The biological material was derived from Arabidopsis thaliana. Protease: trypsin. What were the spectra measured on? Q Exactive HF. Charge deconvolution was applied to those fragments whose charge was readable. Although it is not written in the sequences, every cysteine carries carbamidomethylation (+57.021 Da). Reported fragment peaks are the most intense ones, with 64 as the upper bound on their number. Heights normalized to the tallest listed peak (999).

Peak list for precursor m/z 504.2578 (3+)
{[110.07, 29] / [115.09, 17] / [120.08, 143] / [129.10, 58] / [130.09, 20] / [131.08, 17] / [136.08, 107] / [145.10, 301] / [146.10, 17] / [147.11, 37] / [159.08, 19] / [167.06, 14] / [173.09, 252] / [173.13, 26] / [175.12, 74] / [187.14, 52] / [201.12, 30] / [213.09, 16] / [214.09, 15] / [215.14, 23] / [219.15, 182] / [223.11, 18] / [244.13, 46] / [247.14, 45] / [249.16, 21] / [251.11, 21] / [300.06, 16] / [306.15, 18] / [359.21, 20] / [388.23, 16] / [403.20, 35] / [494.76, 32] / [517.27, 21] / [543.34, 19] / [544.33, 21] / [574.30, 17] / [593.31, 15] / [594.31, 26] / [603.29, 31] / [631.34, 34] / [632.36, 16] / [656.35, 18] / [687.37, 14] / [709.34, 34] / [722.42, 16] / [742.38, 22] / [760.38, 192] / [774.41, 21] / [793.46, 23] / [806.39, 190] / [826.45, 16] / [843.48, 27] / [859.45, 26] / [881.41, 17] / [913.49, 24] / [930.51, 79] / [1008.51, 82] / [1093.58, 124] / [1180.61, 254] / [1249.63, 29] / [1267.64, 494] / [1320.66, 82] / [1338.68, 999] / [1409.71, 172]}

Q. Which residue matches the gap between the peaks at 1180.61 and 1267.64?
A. Here the gap is 87.03, a match for serine (S) with its residue mass of 87.03.

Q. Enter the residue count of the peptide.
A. 15 amino acid residues.

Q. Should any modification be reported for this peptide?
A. None.

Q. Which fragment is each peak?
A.
175.12: y1+ +R
544.33: y5+
843.48: y8+ +GIE
930.51: y9+ +S
1093.58: y10+ +Y
1180.61: y11+ +S
1267.64: y12+ +S
1338.68: y13+ +A
1409.71: y14+ +A
173.09: b2+ +TA
244.13: b3+ +A
656.35: y6-NH3+
826.45: y8-NH3+
913.49: y9-NH3+
1249.63: y12-H2O+
1320.66: y13-H2O+
145.10: a2+
131.08: internal-AS-CO
159.08: internal-AS
136.08: imm. Y
146.10: a2+ M+1

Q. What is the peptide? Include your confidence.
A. TAASSYSGIEGGVRR
Estimated confidence: 0.99

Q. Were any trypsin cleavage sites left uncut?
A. Missed after R14; count 1.

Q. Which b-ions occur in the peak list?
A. b2 and b3.

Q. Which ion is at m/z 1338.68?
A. The m/z 1338.68 peak is y13+, meaning the last 13 residues (ASSYSGIEGGVRR), charge 1+.

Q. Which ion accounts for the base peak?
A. Peak m/z 1338.68 -> y13+: the last 13 residues (ASSYSGIEGGVRR), charge 1+.